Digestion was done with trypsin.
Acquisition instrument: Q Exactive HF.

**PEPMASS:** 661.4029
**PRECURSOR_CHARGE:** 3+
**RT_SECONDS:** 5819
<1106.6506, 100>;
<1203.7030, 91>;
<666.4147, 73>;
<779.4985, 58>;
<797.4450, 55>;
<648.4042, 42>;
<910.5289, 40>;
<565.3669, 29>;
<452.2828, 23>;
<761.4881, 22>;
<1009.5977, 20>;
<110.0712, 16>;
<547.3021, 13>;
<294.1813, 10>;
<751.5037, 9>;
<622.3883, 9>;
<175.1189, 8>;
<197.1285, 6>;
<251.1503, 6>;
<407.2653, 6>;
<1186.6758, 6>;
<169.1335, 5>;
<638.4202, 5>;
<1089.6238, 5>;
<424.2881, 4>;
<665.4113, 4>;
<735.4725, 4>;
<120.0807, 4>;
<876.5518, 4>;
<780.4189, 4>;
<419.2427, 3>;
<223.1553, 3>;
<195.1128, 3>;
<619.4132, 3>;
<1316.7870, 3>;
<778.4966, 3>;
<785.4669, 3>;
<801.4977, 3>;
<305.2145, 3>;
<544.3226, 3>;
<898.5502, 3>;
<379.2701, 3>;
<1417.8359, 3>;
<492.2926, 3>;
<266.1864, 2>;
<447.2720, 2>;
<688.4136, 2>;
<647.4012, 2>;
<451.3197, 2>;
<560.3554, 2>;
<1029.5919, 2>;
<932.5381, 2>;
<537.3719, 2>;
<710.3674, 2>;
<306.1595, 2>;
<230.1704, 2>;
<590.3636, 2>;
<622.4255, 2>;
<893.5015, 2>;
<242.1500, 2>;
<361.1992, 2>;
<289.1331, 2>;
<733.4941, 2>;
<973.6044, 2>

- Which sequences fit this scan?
  [+304.2071]-FLTLPPVLHLQLMR [high]

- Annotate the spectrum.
  immonium H 110.0712
immonium F 120.0807
int PV-28 169.1335
y1 175.1189
int PP 195.1128
int PV 197.1285
int LH-28 223.1553
int LQ 242.1500
int LH 251.1503
y2-17 289.1331
int PPV 294.1813
tag ion 305.2145
y2 306.1595
int LPPV 407.2653
y3 419.2427
a1 424.2881
int PVLH 447.2720
b1 452.2828
int LHLQ 492.2926
a2 537.3719
int PPVLH 544.3226
y4 547.3021
int PVLHL 560.3554
b2 565.3669
a3 638.4202
b3-18 648.4042
b3 666.4147
int PVLHLQ 688.4136
a4 751.5037
b4-18 761.4881
b4 779.4985
y6-17 780.4189
y6 797.4450
b5 876.5518
y7-17 893.5015
y7 910.5289
b6 973.6044
y8 1009.5977
y9-17 1089.6238
y9 1106.6506
y10-17 1186.6758
y10 1203.7030
y11 1316.7870
y12 1417.8359

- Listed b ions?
  b1, b2, b3, b4, b5 and b6.

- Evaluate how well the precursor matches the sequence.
  m/z (calc) = 661.4030; error = -0.1 ppm.